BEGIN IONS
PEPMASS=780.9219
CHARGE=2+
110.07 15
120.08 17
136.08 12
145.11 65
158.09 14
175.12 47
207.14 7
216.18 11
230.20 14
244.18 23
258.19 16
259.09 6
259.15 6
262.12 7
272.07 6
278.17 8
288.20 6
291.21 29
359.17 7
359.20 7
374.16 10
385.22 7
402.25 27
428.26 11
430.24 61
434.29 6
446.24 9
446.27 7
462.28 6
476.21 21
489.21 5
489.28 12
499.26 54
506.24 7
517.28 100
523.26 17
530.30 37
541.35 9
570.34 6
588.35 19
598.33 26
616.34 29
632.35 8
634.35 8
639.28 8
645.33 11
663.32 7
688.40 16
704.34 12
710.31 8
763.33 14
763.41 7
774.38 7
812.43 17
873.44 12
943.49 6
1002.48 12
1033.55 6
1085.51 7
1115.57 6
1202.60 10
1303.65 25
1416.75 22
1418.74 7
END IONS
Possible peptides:
* (+144.10)-ITSLEVEN(+0.98)QNLR, secure, 98%
Modified residues: an iTRAQ 4-plex tag on the N-terminus and deamidation on N8 | Theoretical neutral mass: 1559.8277 Da | Matched intensity: 34% | Backbone bonds with an ion: 11 of 11 | Protein: Elongation factor 1-delta (Eef1d, P57776) | Location: 84-95 | Taxon: Mus musculus | Order not fixed by the main ion series: none
Assigned peaks:
cleaved tag: 145.11
y1: 175.12
y4: 530.30
y3: 402.25
y11: 1303.65
b5: 688.40
b1: 258.19
y1-NH3: 158.09
a1: 230.20
y7: 873.44
y8: 1002.48
b3-H2O: 428.26
y5: 645.33
y10: 1202.60
b4-H2O: 541.35
b3: 446.27
y6: 774.38
y3-NH3: 385.22
y2: 288.20
y9: 1115.57

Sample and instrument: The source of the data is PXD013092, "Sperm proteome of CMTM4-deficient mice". Taxon: Mus musculus. Recorded for this sample: material: sperm; itraq mix: Cmtm4 knockout and wild type. Proteins were cut into peptides with trypsin. MS instrument: Q Exactive.